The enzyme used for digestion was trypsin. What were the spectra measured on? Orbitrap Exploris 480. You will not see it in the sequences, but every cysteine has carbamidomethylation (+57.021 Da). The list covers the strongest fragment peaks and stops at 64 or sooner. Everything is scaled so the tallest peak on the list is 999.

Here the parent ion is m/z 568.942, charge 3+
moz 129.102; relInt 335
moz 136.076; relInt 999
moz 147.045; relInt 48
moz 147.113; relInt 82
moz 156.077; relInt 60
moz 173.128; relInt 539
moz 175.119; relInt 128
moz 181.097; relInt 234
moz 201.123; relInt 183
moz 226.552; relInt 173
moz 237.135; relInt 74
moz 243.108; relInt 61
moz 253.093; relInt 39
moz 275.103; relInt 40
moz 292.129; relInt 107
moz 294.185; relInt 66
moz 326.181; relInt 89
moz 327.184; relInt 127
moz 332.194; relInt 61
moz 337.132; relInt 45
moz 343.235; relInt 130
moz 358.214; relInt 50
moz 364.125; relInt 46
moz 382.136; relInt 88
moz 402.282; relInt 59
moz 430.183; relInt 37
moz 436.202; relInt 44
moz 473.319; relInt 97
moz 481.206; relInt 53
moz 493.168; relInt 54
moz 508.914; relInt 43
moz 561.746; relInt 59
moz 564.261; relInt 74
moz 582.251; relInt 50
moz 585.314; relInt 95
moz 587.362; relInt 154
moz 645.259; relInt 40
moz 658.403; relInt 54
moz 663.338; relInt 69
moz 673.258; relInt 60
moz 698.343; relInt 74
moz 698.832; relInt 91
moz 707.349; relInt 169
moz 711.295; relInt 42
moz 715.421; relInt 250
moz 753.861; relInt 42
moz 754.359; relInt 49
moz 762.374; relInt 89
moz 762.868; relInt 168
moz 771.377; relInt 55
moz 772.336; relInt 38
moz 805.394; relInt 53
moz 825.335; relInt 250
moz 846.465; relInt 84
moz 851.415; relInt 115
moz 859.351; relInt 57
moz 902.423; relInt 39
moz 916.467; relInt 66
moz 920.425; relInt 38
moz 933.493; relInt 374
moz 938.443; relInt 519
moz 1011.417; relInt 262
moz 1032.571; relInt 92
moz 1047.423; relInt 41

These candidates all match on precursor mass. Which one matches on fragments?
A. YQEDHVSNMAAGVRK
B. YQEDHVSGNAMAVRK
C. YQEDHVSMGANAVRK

C, sequence YQEDHVSMGANAVRK. b and y ions with a match: 14 for A, 15 for B and 20 for C.

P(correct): 0.99
Ion assignments:
ion	m/z
y1	147.113
y3	402.282
y4	473.319
y5	587.362
y5 2+	294.185
y6	658.403
y7	715.421
y7 2+	358.214
y8	846.465
y9	933.493
y10	1032.571
y11 2+	585.314
y13 2+	707.349
y14 2+	771.377
b2	292.129
b5	673.258
b5 2+	337.132
b7	859.351
b7 2+	430.183
b9	1047.423
y1-H2O	129.102
y9-NH3	916.467
y13-H2O 2+	698.343
y13-NH3 2+	698.832
y14-H2O 2+	762.374
y14-NH3 2+	762.868
b2-NH3	275.103
a5	645.259
internal-HV	237.135
internal-GAN	243.108
internal-DH	253.093
internal-EDH-H2O	364.125
internal-EDH	382.136
internal-EDHV	481.206
immonium Y	136.076